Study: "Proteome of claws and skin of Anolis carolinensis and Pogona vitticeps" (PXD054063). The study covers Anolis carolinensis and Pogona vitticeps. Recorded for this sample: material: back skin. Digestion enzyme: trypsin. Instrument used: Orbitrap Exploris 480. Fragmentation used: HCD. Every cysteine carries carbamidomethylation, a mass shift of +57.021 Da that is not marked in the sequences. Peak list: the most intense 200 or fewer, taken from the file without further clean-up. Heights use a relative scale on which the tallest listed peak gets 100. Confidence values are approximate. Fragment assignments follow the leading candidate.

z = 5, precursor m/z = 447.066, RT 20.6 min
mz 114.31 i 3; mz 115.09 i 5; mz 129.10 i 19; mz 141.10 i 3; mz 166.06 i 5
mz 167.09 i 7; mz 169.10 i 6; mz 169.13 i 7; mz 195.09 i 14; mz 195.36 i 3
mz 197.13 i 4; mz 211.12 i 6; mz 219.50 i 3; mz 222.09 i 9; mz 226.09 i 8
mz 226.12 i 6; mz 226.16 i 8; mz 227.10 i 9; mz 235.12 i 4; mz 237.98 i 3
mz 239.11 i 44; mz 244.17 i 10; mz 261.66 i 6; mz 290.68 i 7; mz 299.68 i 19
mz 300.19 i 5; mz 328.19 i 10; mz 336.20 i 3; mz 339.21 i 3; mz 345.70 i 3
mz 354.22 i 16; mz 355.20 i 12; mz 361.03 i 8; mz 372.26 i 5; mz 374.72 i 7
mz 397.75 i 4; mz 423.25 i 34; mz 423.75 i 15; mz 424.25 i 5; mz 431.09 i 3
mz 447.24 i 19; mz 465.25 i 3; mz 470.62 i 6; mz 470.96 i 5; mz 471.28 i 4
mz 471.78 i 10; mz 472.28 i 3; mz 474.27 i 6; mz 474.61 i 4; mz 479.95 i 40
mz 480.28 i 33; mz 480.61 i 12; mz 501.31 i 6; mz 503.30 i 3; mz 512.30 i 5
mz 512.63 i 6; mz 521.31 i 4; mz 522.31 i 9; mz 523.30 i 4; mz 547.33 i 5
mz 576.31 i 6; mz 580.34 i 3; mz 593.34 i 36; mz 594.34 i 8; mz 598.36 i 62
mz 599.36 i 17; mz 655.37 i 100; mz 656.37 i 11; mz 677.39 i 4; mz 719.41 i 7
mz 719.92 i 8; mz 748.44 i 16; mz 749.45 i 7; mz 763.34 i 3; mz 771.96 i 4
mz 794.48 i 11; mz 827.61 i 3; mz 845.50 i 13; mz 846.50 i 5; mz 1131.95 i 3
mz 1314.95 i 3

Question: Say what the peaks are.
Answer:
129.10 y1-H2O
169.10 b3-NH3^2+
226.16 b2
244.17 y2
261.66 b5^2+
290.68 y5-H2O^2+
299.68 y5^2+
300.19 y5^2+ isotope
336.20 b3-H2O
345.70 b7^2+
354.22 b3
355.20 internal KPE
372.26 y3
397.75 y7^2+
479.95 b14^3+
480.28 b14^3+ isotope
480.61 b14^3+ 2nd isotope
501.31 y4
512.30 b15^3+
512.63 b15^3+ isotope
522.31 b5
576.31 b6-NH3
580.34 y5-H2O
593.34 b6
594.34 b6 isotope
598.36 y5
599.36 y5 isotope
719.41 b14^2+
794.48 y7

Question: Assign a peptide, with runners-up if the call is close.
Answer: KPQPAAPPKKPEPAPVPEKPK
Chance of being right: 0.99

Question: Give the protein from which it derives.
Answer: Titin (TTN, A0ABM5EUM0, Pogona vitticeps), residues 12719 to 12739.

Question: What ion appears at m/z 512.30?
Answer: m/z 512.30 is labelled b15^3+, which refers to the first 15 residues (KPQPAAPPKKPEPAP), charge 3+.

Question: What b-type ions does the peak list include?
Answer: b2, b3, b5, b6, b7, b14 and b15.

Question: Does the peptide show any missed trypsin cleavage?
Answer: 1 found, after K9.